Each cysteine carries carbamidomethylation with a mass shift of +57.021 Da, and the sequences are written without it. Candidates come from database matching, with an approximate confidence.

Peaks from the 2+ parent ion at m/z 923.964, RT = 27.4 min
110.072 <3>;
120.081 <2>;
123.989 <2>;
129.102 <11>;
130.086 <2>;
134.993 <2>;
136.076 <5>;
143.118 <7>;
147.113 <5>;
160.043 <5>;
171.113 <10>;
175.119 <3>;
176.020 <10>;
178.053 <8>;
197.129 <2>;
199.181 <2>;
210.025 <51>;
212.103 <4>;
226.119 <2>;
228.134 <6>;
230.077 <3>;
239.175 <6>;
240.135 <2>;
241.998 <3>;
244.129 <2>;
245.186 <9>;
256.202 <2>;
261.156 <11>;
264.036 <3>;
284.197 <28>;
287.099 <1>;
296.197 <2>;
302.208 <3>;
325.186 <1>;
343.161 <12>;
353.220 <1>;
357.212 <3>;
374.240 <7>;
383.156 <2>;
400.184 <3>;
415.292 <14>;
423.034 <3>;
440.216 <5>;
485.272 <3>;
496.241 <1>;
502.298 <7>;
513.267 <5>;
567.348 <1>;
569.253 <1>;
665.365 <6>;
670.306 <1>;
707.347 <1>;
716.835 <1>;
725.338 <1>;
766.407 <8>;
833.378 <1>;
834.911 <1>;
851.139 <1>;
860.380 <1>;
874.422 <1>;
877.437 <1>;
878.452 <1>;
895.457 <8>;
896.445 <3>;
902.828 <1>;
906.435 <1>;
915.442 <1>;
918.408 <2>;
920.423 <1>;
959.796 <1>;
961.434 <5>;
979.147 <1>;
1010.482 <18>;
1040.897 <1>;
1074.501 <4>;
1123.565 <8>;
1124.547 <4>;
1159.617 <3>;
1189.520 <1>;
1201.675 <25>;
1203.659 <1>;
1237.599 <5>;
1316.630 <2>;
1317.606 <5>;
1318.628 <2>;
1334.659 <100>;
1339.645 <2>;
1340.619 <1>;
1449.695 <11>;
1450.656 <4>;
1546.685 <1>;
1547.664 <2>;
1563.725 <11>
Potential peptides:
- GLINDPNLDETYQINK | high
Mods: none
Backbone bonds with an ion: 14 of 15
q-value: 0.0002
Measured neutral mass: 1845.913 Da
Residues whose order the peaks leave open: G1-L2
Peak identities: 1334.659 [y11], 284.197 [b3], 1010.482 [y8], 343.161 [int. IND], 1449.695 [y12], 261.156 [y2], 1563.725 [y13], 129.102 [y1-H2O], 171.113 [b2], 766.407 [y6], 1123.565 [y9], 895.457 [y7], 502.298 [y4], 374.240 [y3], 143.118 [a2], 228.134 [int. IN], 665.365 [y5], 440.216 [int. INDP], 513.267 [b5], 1237.599 [y10], 147.113 [y1], 136.076 [imm Y], 212.103 [int. PN], 485.272 [y4-NH3], 230.077 [int. ND], 357.212 [y3-NH3], 130.086 [y1-NH3], 256.202 [a3], 244.129 [y2-NH3], 877.437 [y7-H2O], 670.306 [int. PNLDET], 716.835 [y12-NH3++], 325.186 [int. PNL], 569.253 [int. PNLDE], 496.241 [b5-NH3], 915.442 [p-NH3++]

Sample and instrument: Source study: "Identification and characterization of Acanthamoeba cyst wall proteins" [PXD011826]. The sample material stems from Acanthamoeba castellanii str. Neff. The peptides result from digestion with trypsin.